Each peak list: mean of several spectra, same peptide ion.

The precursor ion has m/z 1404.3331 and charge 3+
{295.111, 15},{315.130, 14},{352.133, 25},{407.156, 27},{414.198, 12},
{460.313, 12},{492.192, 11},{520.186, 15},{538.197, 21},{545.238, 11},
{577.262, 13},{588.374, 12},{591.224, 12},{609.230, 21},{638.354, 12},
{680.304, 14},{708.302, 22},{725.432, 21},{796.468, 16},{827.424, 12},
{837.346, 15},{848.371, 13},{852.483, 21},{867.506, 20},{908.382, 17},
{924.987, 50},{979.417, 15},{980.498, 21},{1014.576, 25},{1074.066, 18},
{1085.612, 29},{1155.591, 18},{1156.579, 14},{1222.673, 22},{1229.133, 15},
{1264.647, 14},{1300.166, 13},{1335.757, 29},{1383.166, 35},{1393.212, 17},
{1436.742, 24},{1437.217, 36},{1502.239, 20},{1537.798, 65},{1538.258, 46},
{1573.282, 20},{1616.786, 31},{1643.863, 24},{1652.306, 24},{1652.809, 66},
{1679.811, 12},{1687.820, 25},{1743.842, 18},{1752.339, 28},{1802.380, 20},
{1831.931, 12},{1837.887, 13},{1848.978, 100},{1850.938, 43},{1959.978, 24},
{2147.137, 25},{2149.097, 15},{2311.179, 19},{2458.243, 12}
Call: MYGADAVEAASAAMSGEAAFYGLQPVDSDLHAFAAHQSLLK (prob. 99%)
PTMs: none | Elemental formula: C186H280N48O60S2 | Calculated monoisotopic mass: 4209.9776 Da | Matched intensity: 70% | Organism: Escherichia coli
Annotation: 1848.978 [y17] | 1652.809 [y32++ 13C] | 1537.798 [y14] | 924.987 [y17++] | 1616.786 [y31++] | 1085.612 [y10] | 1335.757 [y12] | 1752.339 [y34++] | 407.156 [int. YGAD] | 1014.576 [y9] | 2147.137 [y20] | 352.133 [b3] | 1687.820 [y33++] | 1959.978 [y18-NH3] | 1652.306 [y32++] | 708.302 [b7] | 1222.673 [y11] | 538.197 [b5] | 725.432 [y6] | 609.230 [b6] | 980.498 [y18-NH3++] | 867.506 [y8] | 1502.239 [y28++] | 1573.282 [y30++] | 1155.591 [y21++] | 1074.066 [y20++] | 1393.212 [y26++] | 908.382 [b9] | 796.468 [y7] | 837.346 [b8] | 520.186 [b5-H2O] | 295.111 [b2] | 979.417 [b10] | 1229.133 [y22++] | 1264.647 [y23++] | 315.130 [int. GADA] | 680.304 [a7] | 1300.166 [y24++] | 460.313 [y4] | 588.374 [y5] | 591.224 [b6-H2O] | 1831.931 [y17-NH3]

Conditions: The sample is from Escherichia coli. Acquired with HCD fragmentation.